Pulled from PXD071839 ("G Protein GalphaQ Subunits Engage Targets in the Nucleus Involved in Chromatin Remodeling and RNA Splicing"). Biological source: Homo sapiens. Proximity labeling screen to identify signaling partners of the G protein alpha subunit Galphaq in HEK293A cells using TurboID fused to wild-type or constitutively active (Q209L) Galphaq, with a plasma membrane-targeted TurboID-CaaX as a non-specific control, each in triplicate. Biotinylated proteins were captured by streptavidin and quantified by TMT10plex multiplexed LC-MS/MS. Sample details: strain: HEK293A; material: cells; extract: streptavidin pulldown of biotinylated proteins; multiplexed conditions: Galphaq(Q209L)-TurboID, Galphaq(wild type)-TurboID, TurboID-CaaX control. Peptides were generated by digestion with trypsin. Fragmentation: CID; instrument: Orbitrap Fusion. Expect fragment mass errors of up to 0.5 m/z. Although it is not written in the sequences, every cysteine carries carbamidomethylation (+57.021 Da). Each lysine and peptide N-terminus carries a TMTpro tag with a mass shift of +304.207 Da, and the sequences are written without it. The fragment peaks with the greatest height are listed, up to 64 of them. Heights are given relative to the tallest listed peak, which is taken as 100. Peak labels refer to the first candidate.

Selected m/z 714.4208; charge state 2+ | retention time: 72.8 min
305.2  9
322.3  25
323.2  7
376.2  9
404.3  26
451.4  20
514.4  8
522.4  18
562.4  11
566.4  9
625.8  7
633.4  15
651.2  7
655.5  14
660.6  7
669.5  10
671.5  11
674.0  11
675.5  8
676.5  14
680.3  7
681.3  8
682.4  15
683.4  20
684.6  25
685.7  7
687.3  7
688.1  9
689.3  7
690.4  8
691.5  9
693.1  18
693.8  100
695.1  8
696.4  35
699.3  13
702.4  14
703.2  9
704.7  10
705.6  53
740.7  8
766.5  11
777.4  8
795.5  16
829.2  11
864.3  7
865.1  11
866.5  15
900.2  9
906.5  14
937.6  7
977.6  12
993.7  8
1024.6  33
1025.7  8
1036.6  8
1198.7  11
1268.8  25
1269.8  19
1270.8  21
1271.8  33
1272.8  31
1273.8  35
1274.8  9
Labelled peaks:
| m/z | ion |
|---|---|
| 451.4 | y1 +K |
| 522.4 | y2 +A |
| 795.5 | y5 +GSE |
| 866.5 | y6 +A |
| 937.6 | y7 +A |
| 1024.6 | y8 +S |
| 404.3 | b1 +V |
| 562.4 | b3 +SA |
| 633.4 | b4 +A |
| 690.4 | b5 +G |
| 906.5 | b7 +SE |
| 977.6 | b8 +A |
| 376.2 | a1 |
| 705.6 | prec-H2O^2+ |
| 1025.7 | y8 13C |
Rank 1: VSAAGSEAK - near certain
Theoretical neutral mass: 1426.8277 Da | Mass error: -0.4 ppm | Explained intensity: 27% | Backbone bonds with an ion: 7 of 8 | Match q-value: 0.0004 | Protein match: Neuron navigator 2 (NAV2, Q8IVL1) | Stretches of unproven order: S6-E7